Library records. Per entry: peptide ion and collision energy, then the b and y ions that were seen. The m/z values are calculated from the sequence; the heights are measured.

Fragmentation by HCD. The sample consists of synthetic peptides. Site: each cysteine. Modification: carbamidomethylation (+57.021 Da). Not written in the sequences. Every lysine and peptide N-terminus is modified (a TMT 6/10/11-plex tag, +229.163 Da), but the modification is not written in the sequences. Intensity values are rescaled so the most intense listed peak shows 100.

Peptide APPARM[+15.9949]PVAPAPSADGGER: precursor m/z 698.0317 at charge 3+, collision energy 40
[
175.119; 27 y1+
181.095; 1 y3++
301.207; 43 b1+
304.162; 1 y2+
361.183; 2 y3+
361.729; 20 b5++
394.680; 7 y8++
398.260; 5 b2+
418.204; 100 y4+
435.247; 2 b6++
478.725; 1 y10++
533.231; 12 y5+
533.307; 1 b8++
566.350; 7 b4+
568.826; 2 b9++
604.269; 5 y6+
652.871; 3 b11++
691.301; 6 y7+
788.353; 16 y8+
859.390; 6 y9+
896.444; 2 y18++
956.443; 31 y10+
1027.480; 12 y11+
1126.549; 2 y12+
1223.601; 17 y13+
]

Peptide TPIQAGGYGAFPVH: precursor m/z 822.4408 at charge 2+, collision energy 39
[
156.077; 100 y1+
255.145; 10 y2+
331.218; 25 b1+
352.198; 28 y3+
499.266; 4 y4+
541.355; 12 b3+
669.413; 18 b4+
740.450; 10 b5+
797.472; 7 b6+
854.493; 23 b7+
1017.557; 6 b8+
1074.578; 13 b9+
1145.615; 19 b10+
1292.684; 7 b11+
1313.664; 1 y13+
]

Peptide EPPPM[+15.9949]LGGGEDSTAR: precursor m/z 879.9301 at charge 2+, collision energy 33
[
175.119; 6 y1+
246.156; 2 y2+
347.204; 2 y3+
359.213; 100 b1+
434.236; 26 y4+
456.266; 15 b2+
549.263; 5 y5+
553.318; 2 b3+
603.775; 10 y12++
652.301; 29 y13++
700.827; 57 y14++
735.327; 1 y7+
792.348; 2 y8+
849.370; 8 y9+
910.491; 1 b6+
962.454; 4 y10+
1206.542; 4 y12+
1303.595; 2 y13+
1400.647; 10 y14+
]

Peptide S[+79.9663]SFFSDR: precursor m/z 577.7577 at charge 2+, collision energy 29
[
175.119; 100 y1+
290.146; 5 y2+
377.178; 11 y3+
397.169; 20 b1+
484.201; 2 b2+
524.246; 14 y4+
631.269; 12 b3+
671.315; 6 y5+
758.347; 15 y6+
778.337; 8 b4+
980.396; 13 b6+
]

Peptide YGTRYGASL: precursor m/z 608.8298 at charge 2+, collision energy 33
[
132.102; 24 y1+
219.134; 100 y2+
354.206; 65 b4++
393.234; 50 b1+
435.737; 12 b5++
450.255; 17 b2+
464.248; 8 b6++
499.766; 31 b7++
510.256; 12 y5+
543.282; 85 b8++
551.303; 15 b3+
666.357; 13 y6+
707.404; 9 b4+
767.405; 7 y7+
824.426; 73 y8+
998.526; 8 b7+
]

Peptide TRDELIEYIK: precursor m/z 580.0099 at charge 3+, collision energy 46
[
244.163; 8 b2++
301.677; 67 b3++
331.218; 8 b1+
366.198; 77 b4++
376.276; 100 y1+
422.740; 22 b5++
479.282; 14 b6++
487.319; 7 b2+
489.360; 43 y2+
543.803; 34 b7++
602.346; 16 b3+
625.335; 6 b8++
652.423; 28 y3+
704.406; 3 y9++
731.389; 29 b4+
781.466; 21 y4+
844.473; 18 b5+
894.550; 4 y5+
957.557; 9 b6+
1007.634; 2 y6+
1086.599; 22 b7+
1249.663; 3 b8+
]

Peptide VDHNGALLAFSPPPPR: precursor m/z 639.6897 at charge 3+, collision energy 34
[
175.119; 8 y1+
233.642; 3 y4++
272.172; 3 y2+
282.169; 8 y5++
291.166; 7 b3++
329.239; 2 b1+
348.187; 22 b4++
369.224; 9 y3+
376.698; 88 b5++
412.217; 100 b6++
444.266; 12 b2+
466.277; 17 y4+
468.759; 42 b7++
525.301; 11 b8++
560.819; 5 b9++
563.330; 37 y5+
581.324; 9 b3+
634.353; 2 b10++
650.362; 20 y6+
695.367; 3 b4+
752.389; 3 b5+
797.430; 22 y7+
823.426; 12 b6+
868.468; 24 y8+
936.510; 6 b7+
981.552; 12 y9+
1049.594; 3 b8+
1094.636; 5 y10+
1120.631; 4 b9+
1165.673; 1 y11+
1222.694; 1 y12+
]

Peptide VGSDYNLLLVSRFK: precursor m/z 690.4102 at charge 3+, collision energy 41
[
329.239; 45 b1+
340.226; 2 y3++
376.276; 46 y1+
383.742; 7 y4++
386.260; 14 b2+
433.276; 4 y5++
473.292; 11 b3+
523.344; 52 y2+
588.319; 100 b4+
602.903; 8 y8++
659.924; 8 y9++
679.445; 4 y3+
741.456; 37 y10++
751.382; 33 b5+
766.477; 16 y4+
773.943; 6 b12++
798.969; 3 y11++
842.485; 4 y12++
847.477; 4 b13++
865.425; 82 b6+
870.996; 28 y13++
978.509; 25 b7+
1091.714; 15 y7+
1303.746; 2 b10+
1318.841; 5 y9+
1481.904; 2 y10+
]

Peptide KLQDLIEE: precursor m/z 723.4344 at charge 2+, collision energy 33
[
148.060; 1 y1+
277.103; 3 y2+
390.187; 2 y3+
472.302; 100 b4++
528.845; 77 b5++
585.387; 72 b6++
587.428; 4 b1+
649.908; 59 b7++
700.512; 1 b2+
828.571; 2 b3+
943.598; 6 b4+
1056.682; 5 b5+
1169.766; 3 b6+
]